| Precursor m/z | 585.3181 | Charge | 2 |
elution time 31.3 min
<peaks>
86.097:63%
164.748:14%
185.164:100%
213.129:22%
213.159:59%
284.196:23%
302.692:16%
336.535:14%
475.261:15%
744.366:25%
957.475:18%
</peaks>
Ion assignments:
m/z 86.097: L/I immonium
m/z 185.164: a2
m/z 213.159: b2
m/z 284.196: b3
m/z 475.261: y5
m/z 744.366: y8
m/z 957.475: y11
Likeliest peptide: VIAAAGPDAAASR
Assignment confidence: probable
Mods: none
Monoisotopic mass: 1168.6200 Da
Intensity explained: 82%
Bond coverage: 4 of 12
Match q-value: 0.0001
Stretches of unproven order: V1-I2, G6-D8, A9-R13

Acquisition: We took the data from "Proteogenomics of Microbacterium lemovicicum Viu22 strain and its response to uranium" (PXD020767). The sample derives from Microbacterium sp. LEw-1055. Conditions of this sample: strain: Viu22. Digestion: trypsin. Acquisition instrument: Q Exactive HF.